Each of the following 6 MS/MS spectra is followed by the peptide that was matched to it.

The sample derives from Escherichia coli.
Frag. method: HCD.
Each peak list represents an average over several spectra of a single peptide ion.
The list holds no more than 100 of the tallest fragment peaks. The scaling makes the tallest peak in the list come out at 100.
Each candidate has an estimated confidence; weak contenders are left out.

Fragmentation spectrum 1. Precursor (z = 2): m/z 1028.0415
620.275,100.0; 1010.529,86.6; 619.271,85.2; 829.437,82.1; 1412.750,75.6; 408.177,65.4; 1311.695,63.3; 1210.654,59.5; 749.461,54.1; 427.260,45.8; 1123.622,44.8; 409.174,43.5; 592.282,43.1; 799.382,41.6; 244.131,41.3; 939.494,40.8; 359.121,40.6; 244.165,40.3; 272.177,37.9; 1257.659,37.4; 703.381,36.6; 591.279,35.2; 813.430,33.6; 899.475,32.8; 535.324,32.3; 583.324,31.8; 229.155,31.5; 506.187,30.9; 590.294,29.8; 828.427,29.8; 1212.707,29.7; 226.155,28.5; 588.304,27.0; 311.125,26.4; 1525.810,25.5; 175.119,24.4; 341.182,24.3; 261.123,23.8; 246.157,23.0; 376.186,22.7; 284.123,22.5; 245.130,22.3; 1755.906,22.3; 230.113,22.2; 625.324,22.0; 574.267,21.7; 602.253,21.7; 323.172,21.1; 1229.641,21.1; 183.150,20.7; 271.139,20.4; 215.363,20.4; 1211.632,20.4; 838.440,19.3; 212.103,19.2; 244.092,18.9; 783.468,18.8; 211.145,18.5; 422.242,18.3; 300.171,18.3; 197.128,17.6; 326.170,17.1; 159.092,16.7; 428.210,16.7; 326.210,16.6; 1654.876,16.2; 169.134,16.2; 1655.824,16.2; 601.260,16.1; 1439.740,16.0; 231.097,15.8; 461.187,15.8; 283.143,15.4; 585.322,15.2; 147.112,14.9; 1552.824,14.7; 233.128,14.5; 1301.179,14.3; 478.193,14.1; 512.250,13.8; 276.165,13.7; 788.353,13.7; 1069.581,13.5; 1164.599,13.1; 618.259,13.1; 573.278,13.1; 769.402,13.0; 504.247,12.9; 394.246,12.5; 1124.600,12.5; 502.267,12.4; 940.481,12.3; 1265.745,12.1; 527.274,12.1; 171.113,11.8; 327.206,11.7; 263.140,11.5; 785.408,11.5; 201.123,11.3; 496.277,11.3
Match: WLTELTTSLATTNYAITR, probability 99%
Chemical formula: C92H147N23O30; Cleavages seen: 12 of 17; Residues the ladder does not order: W1-L2, T12-I16
Peaks accounted for: 175.12 is y1; 276.17 is y2; 838.44 is y7; 939.49 is y8; 1010.53 is y9; 1123.62 is y10; 1210.65 is y11; 1311.70 is y12; 1412.75 is y13; 1525.81 is y14; 1654.88 is y15; 1755.91 is y16; 300.17 is b2; 512.25 is b4-H2O; 625.32 is b5-H2O; 272.18 is a2; 159.09 is Imm-W

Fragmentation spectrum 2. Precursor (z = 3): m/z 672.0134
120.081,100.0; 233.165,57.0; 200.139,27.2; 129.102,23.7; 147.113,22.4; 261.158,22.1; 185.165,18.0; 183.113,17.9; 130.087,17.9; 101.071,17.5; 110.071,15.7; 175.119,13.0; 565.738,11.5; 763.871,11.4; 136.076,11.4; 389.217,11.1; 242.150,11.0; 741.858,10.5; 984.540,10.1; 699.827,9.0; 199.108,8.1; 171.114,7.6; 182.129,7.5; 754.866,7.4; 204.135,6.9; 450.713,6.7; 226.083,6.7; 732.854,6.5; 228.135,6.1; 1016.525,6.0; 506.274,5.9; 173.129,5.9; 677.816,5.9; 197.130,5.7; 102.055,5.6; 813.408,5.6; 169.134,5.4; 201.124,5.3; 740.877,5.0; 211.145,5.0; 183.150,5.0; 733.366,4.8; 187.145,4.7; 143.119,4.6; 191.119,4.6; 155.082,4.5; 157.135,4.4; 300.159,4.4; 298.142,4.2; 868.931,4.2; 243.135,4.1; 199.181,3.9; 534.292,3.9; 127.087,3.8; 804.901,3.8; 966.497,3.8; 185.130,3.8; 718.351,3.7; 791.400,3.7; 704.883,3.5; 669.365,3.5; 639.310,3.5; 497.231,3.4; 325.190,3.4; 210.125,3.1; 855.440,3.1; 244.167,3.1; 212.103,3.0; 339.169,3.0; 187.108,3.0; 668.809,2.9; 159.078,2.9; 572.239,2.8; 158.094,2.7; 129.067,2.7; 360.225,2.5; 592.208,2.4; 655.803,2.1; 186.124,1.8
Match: FIQVPTTLLSQVDSSVGGK plus a potassium ion in place of a proton (+37.956 Da), site not determined, probability 90%
Peaks accounted for: 147.11 is y1; 204.14 is y2; 360.23 is y4; 534.29 is y6; 763.87 is y15++; 813.41 is y16++; 261.16 is b2; 389.22 is b3; 129.10 is y1-H2O; 130.09 is y1-NH3; 186.12 is y2-H2O; 187.11 is y2-NH3; 754.87 is y15-H2O++; 804.90 is y16-NH3++; 868.93 is y17-NH3++; 669.37 is b6-NH3; 233.17 is a2; 169.13 is int. VP-CO; 171.11 is int. PT-CO; 173.13 is int. LS-CO; 183.11 is int. LS-H2O; 197.13 is int. VP; 199.11 is int. PT; 200.14 is int. QV-CO; 201.12 is int. LS; 228.14 is int. QV; 242.15 is int. IQ; 300.16 is int. PTT; 325.19 is int. QVP; 101.07 is Imm-Q; 120.08 is Imm-F

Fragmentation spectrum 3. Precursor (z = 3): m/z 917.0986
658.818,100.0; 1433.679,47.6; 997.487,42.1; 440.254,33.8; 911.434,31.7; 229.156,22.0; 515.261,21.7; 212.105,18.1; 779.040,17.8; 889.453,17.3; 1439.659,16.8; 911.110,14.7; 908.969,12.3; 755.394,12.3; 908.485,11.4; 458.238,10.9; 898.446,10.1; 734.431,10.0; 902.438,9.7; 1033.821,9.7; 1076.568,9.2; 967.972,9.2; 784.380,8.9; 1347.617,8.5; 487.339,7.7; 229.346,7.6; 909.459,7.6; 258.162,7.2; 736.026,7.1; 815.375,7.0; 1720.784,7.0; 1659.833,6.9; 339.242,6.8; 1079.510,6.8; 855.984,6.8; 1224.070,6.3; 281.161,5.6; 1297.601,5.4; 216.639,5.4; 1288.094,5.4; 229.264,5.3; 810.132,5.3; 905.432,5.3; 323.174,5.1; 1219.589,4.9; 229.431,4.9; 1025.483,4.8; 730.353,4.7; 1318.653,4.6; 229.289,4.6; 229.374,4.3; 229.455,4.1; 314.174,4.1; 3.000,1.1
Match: WVEERDLSGFVDGTENPAGEETRR, probability 90%
Chemical formula: C116H177N35O43; Cleavages seen: 12 of 23; Residues the ladder does not order: W1-E3, E4-R5, S8-F10, G13-E15, P17-E20, T22-R23
Peaks accounted for: 216.64 is y3++; 281.16 is y4++; 458.24 is y8++; 515.26 is y9++; 658.82 is y12++; 911.43 is y17++; 967.97 is y18++; 1025.48 is y19++; 779.04 is y21+++; 815.38 is b6; 1219.59 is b10; 1318.65 is b11; 1433.68 is b12; 1720.78 is b15; 1288.09 is b23++; 730.35 is y6-NH3; 898.45 is y8-NH3; 1224.07 is y22-NH3++; 997.49 is b8-H2O; 258.16 is a2; 911.11 is prec-H2O+++; 212.11 is int. NP

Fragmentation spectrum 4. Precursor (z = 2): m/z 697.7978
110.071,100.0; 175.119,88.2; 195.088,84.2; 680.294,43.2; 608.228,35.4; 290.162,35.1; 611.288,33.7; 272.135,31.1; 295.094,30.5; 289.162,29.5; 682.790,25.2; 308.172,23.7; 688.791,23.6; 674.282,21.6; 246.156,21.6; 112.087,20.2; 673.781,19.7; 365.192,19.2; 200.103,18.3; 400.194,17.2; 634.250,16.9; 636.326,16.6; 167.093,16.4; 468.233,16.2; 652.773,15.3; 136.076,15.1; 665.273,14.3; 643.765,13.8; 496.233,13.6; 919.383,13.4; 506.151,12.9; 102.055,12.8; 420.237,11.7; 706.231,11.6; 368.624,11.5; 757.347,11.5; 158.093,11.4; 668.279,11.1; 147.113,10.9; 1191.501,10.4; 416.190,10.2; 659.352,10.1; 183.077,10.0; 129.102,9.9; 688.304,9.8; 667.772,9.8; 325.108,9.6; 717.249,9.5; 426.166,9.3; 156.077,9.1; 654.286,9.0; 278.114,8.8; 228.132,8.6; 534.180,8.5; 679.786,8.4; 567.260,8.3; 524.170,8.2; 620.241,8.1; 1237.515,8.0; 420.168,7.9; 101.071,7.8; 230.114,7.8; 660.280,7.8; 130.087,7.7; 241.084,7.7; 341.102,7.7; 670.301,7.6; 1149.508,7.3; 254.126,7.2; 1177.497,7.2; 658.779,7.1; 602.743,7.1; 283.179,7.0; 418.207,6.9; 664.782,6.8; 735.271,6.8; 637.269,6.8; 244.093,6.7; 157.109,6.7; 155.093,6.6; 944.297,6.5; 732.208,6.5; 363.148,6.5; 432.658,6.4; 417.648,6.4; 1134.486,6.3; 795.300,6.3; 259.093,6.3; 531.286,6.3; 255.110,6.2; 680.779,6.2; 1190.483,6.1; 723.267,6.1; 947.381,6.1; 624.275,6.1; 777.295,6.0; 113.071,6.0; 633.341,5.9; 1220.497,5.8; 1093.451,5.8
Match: HGLGMSDQIENR, carrying a potassium ion in place of a proton (+37.956 Da) at an undetermined site, probability 99%
Peaks accounted for: 175.12 is y1; 289.16 is y2; 195.09 is b2; 308.17 is b3; 365.19 is b4; 496.23 is b5; 157.11 is y1-H2O; 158.09 is y1-NH3; 272.14 is y2-NH3; 795.30 is y6-NH3; 290.16 is b3-H2O; 167.09 is a2; 468.23 is a5; 688.79 is prec-H2O++; 228.13 is int. GLG; 524.17 is int. DQIE(+37.96); 101.07 is Imm-Q; 110.07 is Imm-H; 112.09 is Imm-R-NH3

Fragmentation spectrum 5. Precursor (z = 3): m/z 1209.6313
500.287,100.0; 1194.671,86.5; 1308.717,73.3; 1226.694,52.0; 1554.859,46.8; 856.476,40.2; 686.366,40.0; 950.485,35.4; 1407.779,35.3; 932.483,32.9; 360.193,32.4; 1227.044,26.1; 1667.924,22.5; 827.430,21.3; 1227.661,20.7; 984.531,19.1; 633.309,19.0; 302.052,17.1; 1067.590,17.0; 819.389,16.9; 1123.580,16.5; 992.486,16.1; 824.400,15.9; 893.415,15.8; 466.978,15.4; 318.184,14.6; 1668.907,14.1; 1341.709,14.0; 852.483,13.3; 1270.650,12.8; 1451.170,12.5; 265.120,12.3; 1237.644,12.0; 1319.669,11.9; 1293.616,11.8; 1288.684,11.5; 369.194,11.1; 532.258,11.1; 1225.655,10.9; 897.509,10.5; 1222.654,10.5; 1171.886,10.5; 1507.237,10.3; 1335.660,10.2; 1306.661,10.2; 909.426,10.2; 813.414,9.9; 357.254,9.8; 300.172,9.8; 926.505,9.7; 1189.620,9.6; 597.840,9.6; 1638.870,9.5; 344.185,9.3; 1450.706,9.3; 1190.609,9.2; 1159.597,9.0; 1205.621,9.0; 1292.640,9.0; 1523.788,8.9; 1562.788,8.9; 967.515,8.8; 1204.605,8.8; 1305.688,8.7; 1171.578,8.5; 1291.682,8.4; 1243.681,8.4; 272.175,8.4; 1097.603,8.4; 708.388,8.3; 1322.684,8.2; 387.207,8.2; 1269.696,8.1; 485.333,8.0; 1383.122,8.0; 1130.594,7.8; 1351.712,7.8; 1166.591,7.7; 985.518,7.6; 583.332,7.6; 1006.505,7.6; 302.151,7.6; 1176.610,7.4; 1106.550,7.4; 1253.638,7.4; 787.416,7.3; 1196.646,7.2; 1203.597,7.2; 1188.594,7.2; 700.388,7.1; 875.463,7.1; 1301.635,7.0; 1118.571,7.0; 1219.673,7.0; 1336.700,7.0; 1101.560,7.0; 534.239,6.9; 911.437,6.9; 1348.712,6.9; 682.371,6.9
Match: WLSYPGFVPQLGNNAESVIFVNPLQGLWPVER, probability 90%
Chemical formula: C172H252N42O45; Cleavages seen: 13 of 31; Residues the ladder does not order: W1-L2, Y4-V8, P9-L11, G12-V18, P23-L24, G26-L27, P29-R32
Peaks accounted for: 500.29 is y4; 686.37 is y5; 856.48 is y7; 984.53 is y8; 1194.67 is y10; 597.84 is y10++; 1308.72 is y11; 1407.78 is y12; 1554.86 is y13; 1667.92 is y14; 300.17 is b2; 387.21 is b3; 950.49 is b8; 1288.68 is b11; 967.52 is y8-NH3; 1291.68 is y11-NH3; 369.19 is b3-H2O; 532.26 is b4-H2O; 932.48 is b8-H2O; 272.18 is a2; 302.15 is int. PGF; 985.52 is y8 13C; 1668.91 is y14 13C

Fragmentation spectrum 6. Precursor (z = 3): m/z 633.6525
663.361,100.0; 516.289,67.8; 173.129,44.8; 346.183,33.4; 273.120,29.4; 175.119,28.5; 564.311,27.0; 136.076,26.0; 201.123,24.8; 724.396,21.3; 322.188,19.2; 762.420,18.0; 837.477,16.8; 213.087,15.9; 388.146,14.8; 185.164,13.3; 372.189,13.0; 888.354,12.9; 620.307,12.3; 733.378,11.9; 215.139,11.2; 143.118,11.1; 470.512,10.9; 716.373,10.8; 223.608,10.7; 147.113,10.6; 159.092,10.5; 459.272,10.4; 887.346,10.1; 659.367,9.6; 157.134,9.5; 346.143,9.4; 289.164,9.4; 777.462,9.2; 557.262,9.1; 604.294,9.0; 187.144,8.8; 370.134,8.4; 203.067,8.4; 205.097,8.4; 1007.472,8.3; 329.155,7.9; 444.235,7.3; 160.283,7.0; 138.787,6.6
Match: YGNATLLASDMVFGIGNR, probability 99%
Chemical formula: C83H131N23O26S; Cleavages seen: 9 of 17; Residues the ladder does not order: Y1-L6, A8-M11
Peaks accounted for: 175.12 is y1; 289.16 is y2; 346.18 is y3; 459.27 is y4; 516.29 is y5; 663.36 is y6; 762.42 is y7; 620.31 is b6; 733.38 is b7; 329.16 is y3-NH3; 716.37 is b7-NH3; 187.14 is int. TL-CO; 203.07 is int. SD; 205.10 is int. FG; 215.14 is int. TL; 346.14 is int. DMV; 136.08 is Imm-Y